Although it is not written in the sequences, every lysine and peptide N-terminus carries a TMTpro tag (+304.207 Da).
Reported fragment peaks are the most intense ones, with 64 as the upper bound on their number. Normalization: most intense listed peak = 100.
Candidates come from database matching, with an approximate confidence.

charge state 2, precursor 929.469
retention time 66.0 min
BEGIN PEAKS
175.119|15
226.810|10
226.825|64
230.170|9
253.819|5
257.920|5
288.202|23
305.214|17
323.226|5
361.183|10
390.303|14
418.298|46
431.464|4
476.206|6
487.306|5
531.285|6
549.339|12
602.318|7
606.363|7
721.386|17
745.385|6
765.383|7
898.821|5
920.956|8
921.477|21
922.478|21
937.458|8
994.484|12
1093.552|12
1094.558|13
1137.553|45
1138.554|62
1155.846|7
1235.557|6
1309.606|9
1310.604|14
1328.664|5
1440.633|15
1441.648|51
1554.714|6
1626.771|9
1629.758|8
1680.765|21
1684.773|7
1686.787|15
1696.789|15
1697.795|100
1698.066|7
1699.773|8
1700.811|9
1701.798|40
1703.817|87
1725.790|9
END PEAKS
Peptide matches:
1) IMGDSEGVYANELR (almost certain)
Modifications: only the fixed ones; Molecular formula: C73[13C]7H129N19[15N]2O27S; Calculated monoisotopic mass: 1856.9263 Da; Explained intensity: 44%; Cleavages seen: 11 of 13; Precursor neutral mass: 1856.923 Da; Residues the ladder does not order: S5-E6, N11-E12
Matched peaks:
m/z 175.119: y1
m/z 288.202: y2
m/z 305.214: cleaved tag
m/z 390.303: a1
m/z 418.298: b1
m/z 531.285: y4
m/z 549.339: b2
m/z 602.318: y5
m/z 606.363: b3
m/z 721.386: b4
m/z 765.383: y6
m/z 920.956: parent-NH3++
m/z 921.477: y8
m/z 922.478: y8 isotope
m/z 937.458: b6
m/z 994.484: b7
m/z 1093.552: b8
m/z 1094.558: b8 isotope
m/z 1137.553: y10
m/z 1138.554: y10 isotope
m/z 1235.557: y11-NH3
m/z 1309.606: y12
m/z 1310.604: y12 isotope
m/z 1440.633: y13

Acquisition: Digestion of the proteins employed trypsin. Instrument for these spectra: Orbitrap Fusion Lumos.